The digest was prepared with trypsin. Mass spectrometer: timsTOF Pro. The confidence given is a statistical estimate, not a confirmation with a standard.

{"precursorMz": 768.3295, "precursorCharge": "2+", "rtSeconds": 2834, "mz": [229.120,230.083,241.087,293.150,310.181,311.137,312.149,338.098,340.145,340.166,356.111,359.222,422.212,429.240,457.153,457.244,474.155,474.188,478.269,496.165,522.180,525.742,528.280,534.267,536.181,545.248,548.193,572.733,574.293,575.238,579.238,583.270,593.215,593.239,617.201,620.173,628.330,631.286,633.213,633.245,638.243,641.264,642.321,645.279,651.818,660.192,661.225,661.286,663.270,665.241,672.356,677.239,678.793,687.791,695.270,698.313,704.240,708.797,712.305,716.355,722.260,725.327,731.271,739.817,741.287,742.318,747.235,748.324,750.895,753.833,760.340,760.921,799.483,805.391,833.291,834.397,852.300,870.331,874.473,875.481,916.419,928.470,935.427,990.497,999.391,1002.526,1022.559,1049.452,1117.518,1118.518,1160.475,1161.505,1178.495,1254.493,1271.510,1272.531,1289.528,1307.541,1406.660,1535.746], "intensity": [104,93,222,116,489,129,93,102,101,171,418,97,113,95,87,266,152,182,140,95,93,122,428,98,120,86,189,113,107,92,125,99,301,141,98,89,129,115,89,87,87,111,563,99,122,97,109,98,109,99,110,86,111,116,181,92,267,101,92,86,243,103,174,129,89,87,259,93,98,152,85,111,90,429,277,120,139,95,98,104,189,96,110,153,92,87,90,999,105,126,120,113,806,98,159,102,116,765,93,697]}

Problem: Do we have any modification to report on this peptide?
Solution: Modifications to report: none.

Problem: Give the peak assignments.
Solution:
1049.452 y(8)
1178.495 y(9)
1307.541 y(10)
642.321 y(5)
310.181 y(2)
805.391 y(6)
528.280 y(4)
457.244 y(3)
916.419 y(7)-H2O
731.271 b(6)
1160.475 y(9)-H2O
293.150 y(2)-NH3
1289.528 y(10)-H2O
229.120 b(2)
340.145 b(3)-H2O
645.279 y(10)-H2O++
522.180 internal DEYN

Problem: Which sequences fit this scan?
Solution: EVEEDEYNAFYK
Confidence: very strong

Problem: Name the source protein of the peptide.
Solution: Endoplasmin (hsp90b1, A0A8C9Y0S0, Sander lucioperca), residues 352 to 363.